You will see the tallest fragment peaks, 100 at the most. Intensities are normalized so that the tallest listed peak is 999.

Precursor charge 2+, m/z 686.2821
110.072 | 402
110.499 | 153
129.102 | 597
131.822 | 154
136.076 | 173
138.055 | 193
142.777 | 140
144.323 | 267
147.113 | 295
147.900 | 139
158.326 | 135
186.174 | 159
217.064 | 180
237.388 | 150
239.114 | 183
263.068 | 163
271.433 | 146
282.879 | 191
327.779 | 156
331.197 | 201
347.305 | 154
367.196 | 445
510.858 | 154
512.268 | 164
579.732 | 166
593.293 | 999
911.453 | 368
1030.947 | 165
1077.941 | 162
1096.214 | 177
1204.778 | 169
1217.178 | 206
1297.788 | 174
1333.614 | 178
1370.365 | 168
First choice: M[+15.9949]DC[+57.0215]QEVPEGYK
Conf.: 0.90
Other contenders: -
Modified residues: oxidation on M1 and carbamidomethylation on C3
Formula: C56H86N14O22S2
Calculated mass: 1370.5483 Da
Precursor error: +1.0 ppm
Source protein: Filamin B (FLNB, A0A671XTP3)
Species: Sparus aurata
Neutral mass: 1370.550 Da
Labelled peaks:
ion	m/z
y5	593.293
y1-H2O	129.102
y3	367.196
y1	147.113
immonium Y	136.076
b2	263.068

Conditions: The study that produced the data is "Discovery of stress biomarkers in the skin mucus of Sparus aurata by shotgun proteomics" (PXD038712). Organism: Sparus aurata. Sample conditions: material: skin mucus; treatment: hypoxia. The protein sample was treated with trypsin for digestion. Data were collected on Q Exactive.